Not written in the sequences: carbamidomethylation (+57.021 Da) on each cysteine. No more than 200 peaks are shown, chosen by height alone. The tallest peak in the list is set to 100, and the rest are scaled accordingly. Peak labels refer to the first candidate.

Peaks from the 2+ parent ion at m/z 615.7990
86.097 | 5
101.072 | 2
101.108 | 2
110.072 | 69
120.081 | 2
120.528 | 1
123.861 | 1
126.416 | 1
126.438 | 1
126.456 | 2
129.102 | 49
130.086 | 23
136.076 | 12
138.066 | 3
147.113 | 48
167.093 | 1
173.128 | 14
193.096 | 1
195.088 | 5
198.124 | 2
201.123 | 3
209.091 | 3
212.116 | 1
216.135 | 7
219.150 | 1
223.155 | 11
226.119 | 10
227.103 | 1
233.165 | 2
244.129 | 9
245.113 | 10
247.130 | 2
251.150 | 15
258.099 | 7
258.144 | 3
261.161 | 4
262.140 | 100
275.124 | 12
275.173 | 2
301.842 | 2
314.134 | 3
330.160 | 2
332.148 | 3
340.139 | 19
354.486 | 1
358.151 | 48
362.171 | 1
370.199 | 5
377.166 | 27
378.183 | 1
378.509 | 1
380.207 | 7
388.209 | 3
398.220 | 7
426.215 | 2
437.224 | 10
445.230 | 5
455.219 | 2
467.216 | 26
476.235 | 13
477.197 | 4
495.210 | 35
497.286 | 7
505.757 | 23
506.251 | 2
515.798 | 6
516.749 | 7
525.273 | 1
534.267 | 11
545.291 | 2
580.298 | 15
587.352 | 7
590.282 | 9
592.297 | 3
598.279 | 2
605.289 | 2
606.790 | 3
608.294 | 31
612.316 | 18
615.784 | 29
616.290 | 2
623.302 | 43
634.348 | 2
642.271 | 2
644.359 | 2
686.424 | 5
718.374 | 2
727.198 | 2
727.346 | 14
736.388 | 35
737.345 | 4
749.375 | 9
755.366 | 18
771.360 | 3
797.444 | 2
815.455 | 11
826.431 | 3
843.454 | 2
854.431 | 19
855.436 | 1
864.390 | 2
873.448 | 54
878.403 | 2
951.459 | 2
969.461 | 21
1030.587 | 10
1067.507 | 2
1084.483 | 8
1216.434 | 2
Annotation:
147.113 → y_1 +K
262.140 → y_2 +D
377.166 → y_3 +D
476.235 → y_4 +V
623.302 → y_5 +F
736.388 → y_6 +I
873.448 → y_7 +H
437.224 → y_7²⁺
505.757 → y_8²⁺ +H
534.267 → y_9²⁺ +G
358.151 → b_3 +YGH
495.210 → b_4 +H
608.294 → b_5 +I
755.366 → b_6 +F
378.183 → b_6²⁺
854.431 → b_7 +V
969.461 → b_8 +D
1084.483 → b_9 +D
129.102 → y_1-H2O
130.086 → y_1-NH3
244.129 → y_2-H2O
245.113 → y_2-NH3
605.289 → y_5-H2O
718.374 → y_6-H2O
340.139 → b_3-H2O
477.197 → b_4-H2O
590.282 → b_5-H2O
737.345 → b_6-H2O
193.096 → a_2
330.160 → a_3
467.216 → a_4
580.298 → a_5
826.431 → a_7
606.790 → precursor-H2O²⁺
167.093 → int(GH-CO)
195.088 → int(GH)
223.155 → int(HI-CO)
233.165 → int(IF-CO)
247.130 → int(HH-CO)
251.150 → int(HI)
261.161 → int(IF)
275.124 → int(HH)
332.148 → int(GHH)
362.171 → int(FVD)
388.209 → int(HHI)
398.220 → int(HIF)
445.230 → int(GHHI)
497.286 → int(HIFV)
86.097 → Imm-L/I
101.108 → Imm-K
110.072 → Imm-H
120.081 → Imm-F
136.076 → Imm-Y
855.436 → b_7 M+1
Best candidate: YGHHIFVDDK
Reliability: firm
Alternative assignments: none
Mods: none
Calculated mass: 1229.5829 Da
Precursor mass error: +0.4 ppm
Intensity explained: 79%
From protein: Uncharacterized protein (SMACR_06385, A0A8S8ZIQ0)
Residues whose order the peaks leave open: none
Looks chimeric with: TVSKEVGAAIQK, charge 2, m/z 615.86; its peaks: b_2 201.123, y_2 275.173, b_5 545.291, y_6 587.352, b_6 644.359, y_7 686.424, b_9 843.454, y_10 1030.587

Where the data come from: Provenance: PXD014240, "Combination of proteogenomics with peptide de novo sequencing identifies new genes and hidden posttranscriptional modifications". The material is from Sordaria macrospora. Experimental condition: strain: R19027 (wild type); genotype: wild type; genome: PRJNA391581; material: mycelium; time: 7 days; medium: BMM liquid medium; method: trypsin digestion, pH 8. Cleavage enzyme: trypsin.